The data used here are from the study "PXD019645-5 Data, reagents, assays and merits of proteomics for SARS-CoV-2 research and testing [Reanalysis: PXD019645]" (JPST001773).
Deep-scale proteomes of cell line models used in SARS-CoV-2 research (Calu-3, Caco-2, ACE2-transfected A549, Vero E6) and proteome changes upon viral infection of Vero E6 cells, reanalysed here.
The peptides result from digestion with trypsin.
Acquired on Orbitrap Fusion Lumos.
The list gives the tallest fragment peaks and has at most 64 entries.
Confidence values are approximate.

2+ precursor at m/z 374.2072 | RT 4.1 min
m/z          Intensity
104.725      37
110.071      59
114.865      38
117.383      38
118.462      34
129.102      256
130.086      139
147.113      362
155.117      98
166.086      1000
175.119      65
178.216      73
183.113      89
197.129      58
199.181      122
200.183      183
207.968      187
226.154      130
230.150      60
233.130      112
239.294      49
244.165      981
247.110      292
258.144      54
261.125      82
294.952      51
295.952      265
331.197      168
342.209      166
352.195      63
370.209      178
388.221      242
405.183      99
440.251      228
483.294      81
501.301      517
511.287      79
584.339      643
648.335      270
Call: VM[Oxidation]IGSPK
Posterior probability: 0.99
PTMs: oxidation on M2; Elemental formula: C32H58N8O10S; Monoisotopic mass: 746.3997 Da; Mass error: +0.2 ppm; Share of listed intensity explained: 67%; Bond coverage: 6 of 6; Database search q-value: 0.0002; Precursor neutral mass: 746.400 Da
Peak annotations:
- 129.10: y1-H2O
- 130.09: y1-NH3
- 147.11: y1
- 183.11: b2-CH4SO
- 226.15: y2-H2O
- 233.13: internal M[Oxidation]I-CO
- 244.17: y2
- 247.11: b2
- 258.14: internal IGS
- 261.13: internal M[Oxidation]I
- 331.20: y3
- 342.21: p-CH4SO²⁺
- 370.21: y4-H2O
- 388.22: y4
- 405.18: internal M[Oxidation]IGS
- 440.25: b5-CH4SO
- 483.29: y5-H2O
- 501.30: y5
- 584.34: y6-CH4SO
- 648.34: y6